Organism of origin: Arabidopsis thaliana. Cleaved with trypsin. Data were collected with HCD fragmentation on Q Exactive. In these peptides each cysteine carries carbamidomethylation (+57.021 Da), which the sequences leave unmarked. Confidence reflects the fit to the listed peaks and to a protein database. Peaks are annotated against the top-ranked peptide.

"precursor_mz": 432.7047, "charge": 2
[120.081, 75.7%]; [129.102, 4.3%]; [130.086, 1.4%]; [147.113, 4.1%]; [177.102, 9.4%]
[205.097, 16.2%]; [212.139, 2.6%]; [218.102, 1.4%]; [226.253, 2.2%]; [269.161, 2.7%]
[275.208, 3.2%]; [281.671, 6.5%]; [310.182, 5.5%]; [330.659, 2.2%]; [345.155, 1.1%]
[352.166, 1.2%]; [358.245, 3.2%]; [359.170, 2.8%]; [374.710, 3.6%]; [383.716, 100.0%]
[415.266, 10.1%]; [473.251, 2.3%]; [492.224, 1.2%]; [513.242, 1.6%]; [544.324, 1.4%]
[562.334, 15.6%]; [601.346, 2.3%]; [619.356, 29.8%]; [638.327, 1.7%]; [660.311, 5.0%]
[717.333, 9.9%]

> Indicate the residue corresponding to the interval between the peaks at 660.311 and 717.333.
The gap is 57.022, which matches glycine (G), residue mass 57.021.

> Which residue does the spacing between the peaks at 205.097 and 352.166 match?
The gap equals 147.069 and corresponds to phenylalanine (F), which has a residue mass of 147.068.

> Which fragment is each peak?
imm F 120.081
y1-18 129.102
y1-17 130.086
y1 147.113
a2 177.102
b2 205.097
y2 275.208
y5-98^2+ 281.671
y6-98^2+ 310.182
y5^2+ 330.659
b3 352.166
y3-98 358.245
y6^2+ 359.170
precursor-98^2+ 383.716
y4-98 415.266
b5-98 492.224
y4 513.242
y5-98 562.334
y6-98 619.356
y5 660.311
y6 717.333

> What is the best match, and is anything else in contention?
1) FGFGT[Phospho]KK [99%]